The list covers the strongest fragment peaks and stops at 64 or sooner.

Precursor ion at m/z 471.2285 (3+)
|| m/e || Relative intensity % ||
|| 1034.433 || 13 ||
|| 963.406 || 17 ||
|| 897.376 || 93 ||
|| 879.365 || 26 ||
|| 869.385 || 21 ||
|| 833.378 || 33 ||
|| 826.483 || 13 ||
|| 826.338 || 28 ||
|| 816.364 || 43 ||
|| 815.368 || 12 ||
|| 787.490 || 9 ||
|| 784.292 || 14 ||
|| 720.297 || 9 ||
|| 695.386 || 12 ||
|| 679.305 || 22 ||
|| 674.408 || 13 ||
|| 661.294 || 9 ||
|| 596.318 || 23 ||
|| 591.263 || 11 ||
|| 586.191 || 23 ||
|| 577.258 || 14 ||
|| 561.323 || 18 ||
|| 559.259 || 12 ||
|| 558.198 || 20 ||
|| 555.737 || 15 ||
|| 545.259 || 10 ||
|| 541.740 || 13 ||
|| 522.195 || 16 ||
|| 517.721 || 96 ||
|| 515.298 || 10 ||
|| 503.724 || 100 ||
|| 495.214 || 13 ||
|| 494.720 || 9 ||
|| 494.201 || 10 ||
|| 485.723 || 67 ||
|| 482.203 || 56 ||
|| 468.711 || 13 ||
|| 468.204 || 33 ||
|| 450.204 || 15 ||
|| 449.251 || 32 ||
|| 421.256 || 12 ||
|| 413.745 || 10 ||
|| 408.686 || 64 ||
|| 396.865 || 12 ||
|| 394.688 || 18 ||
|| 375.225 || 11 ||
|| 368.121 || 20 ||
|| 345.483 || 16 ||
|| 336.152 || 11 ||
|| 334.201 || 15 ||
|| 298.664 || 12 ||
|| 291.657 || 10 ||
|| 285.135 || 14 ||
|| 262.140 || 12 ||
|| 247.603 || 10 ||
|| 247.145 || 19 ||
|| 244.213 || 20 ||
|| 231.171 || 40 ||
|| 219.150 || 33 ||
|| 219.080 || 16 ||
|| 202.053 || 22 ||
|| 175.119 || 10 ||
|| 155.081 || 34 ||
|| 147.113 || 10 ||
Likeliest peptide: AM(ox)DDHPTIHFVL, very high
Calculated mass: 1410.6602 Da
Precursor mass error: +2.5 ppm
Intensity explained: 40%
From protein: Leucine-rich repeat containing protein (EHI_177990, C4M553)
Order taken from the database: A1-M2, D3-H5, P6-T7, V11-L12
Ion assignments:
155.08,b2-CH4SO
219.08,b2
231.17,y2
368.12,internal DDH
413.75,y7 2+
449.25,internal HPTI
515.30,y4
517.72,b9 2+
522.20,b5-CH4SO
558.20,a5
586.19,b5
591.26,b10 2+
596.32,internal PTIHF
695.39,internal PTIHFV
720.30,b7-CH4SO
784.29,b7
826.48,y7
833.38,b8-CH4SO
869.39,a8
879.37,b8-H2O
897.38,b8
1034.43,b9

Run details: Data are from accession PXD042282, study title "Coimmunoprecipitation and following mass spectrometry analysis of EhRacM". The biological material was derived from Entamoeba histolytica HM-1:IMSS. The sample: strain: HM-1:IMSS; material: trophozoites; genotype: HA-EhRacM overexpression; treatment: DSP crosslinking; medium: BIS medium; extract: anti-HA co-immunoprecipitation eluate. Protein cleavage by trypsin. Data were collected on Orbitrap Fusion Lumos.